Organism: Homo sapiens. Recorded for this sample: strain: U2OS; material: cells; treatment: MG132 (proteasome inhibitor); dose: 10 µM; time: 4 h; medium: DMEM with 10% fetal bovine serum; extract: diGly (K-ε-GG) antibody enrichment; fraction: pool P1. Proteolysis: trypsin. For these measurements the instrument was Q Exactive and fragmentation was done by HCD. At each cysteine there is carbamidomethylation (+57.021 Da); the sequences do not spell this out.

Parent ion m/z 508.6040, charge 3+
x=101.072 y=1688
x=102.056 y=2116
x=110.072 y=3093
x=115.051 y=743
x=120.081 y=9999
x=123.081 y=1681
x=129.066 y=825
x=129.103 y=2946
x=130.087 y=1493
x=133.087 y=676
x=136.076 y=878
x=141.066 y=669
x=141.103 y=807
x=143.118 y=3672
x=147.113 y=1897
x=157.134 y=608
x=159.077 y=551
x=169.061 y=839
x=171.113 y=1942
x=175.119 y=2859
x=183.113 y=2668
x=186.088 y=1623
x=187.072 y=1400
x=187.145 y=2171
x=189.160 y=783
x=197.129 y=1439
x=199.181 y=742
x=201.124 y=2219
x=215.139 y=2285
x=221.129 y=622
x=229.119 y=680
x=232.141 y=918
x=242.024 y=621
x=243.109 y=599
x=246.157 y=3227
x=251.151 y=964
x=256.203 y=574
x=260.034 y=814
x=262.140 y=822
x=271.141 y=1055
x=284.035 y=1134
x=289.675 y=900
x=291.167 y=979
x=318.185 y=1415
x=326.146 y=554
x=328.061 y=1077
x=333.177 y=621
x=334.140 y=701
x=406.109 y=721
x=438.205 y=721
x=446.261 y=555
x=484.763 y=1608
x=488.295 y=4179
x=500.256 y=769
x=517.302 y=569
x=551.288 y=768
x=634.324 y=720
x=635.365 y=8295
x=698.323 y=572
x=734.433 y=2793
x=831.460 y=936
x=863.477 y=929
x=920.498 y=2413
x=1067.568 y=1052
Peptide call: IGQGTFGEVFK(gg)AR (near certain)
PTMs: a diglycine remnant of ubiquitin on K11
Intensity explained: 55%
Cleavages seen: 9 of 12
Measured neutral mass: 1522.790 Da
Order taken from the database: I1-G2, Q3-T5
Ion assignments: 101.072 = imm. Q, 102.056 = imm. E, 120.081 = imm. F, 141.066 = GT-18 internal, 143.118 = a_2, 159.077 = GT internal, 169.061 = GE-18 internal, 171.113 = b_2, 175.119 = y_1, 186.088 = GQ internal, 187.072 = GE internal, 201.124 = EV-28 internal, 229.119 = EV internal, 243.109 = GQG internal, 246.157 = y_2, 318.185 = y_4(2+), 334.140 = FGE internal, 488.295 = y_3, 635.365 = y_4, 734.433 = y_5, 863.477 = y_6, 920.498 = y_7, 1067.568 = y_8